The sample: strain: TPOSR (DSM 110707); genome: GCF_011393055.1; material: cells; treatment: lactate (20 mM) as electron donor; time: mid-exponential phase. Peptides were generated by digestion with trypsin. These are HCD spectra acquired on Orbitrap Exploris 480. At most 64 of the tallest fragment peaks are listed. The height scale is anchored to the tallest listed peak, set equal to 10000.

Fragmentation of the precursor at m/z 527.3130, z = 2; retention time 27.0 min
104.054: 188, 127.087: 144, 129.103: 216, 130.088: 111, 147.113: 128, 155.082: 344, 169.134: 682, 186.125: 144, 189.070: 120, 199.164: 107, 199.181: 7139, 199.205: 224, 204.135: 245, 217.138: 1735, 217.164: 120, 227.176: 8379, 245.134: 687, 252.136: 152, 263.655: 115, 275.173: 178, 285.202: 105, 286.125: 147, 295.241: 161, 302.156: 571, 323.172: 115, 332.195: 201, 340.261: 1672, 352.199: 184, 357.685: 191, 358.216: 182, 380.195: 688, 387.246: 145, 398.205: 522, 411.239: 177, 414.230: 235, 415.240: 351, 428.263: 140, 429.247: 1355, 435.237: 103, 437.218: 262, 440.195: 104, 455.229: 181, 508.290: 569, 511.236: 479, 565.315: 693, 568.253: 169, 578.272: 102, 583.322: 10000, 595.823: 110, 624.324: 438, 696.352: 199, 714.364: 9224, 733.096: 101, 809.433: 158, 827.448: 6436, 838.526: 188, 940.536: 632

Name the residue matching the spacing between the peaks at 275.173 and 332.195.
Between the peaks lies a gap of 57.022, matching glycine (G), for which the residue mass is 57.021.

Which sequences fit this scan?
LLIMGPPGAGK, probability 99%

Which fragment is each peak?
y1 = 147.113 | y2 = 204.135 | y3 = 275.173 | y4 = 332.195 | y5 = 429.247 | y6(2+) = 263.655 | y7 = 583.322 | y8 = 714.364 | y8(2+) = 357.685 | y9 = 827.448 | y9(2+) = 414.230 | y10 = 940.536 | b2 = 227.176 | b3 = 340.261 | y1-H2O = 129.103 | y1-NH3 = 130.088 | y2-H2O = 186.125 | a2 = 199.181 | int. GP-CO = 127.087 | int. GP = 155.082 | int. MG = 189.070 | int. IM-CO = 217.138 | int. IM = 245.134 | int. GPP = 252.136 | int. MGP = 286.125 | int. IMG = 302.156 | int. PPGA = 323.172 | int. LIM = 358.216 | int. PPGAG = 380.195 | int. LIMG = 415.240 | M immonium = 104.054

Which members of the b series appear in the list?
b2 and b3.

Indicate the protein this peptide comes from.
Adenylate kinase (adk, A0A6N7IUR6, Desulfofundulus thermobenzoicus), residues 3 to 13 (not unique: other genes encoding it, 1).

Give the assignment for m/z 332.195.
m/z 332.195 corresponds to y4, i.e. the last 4 residues (GAGK), charge 1+.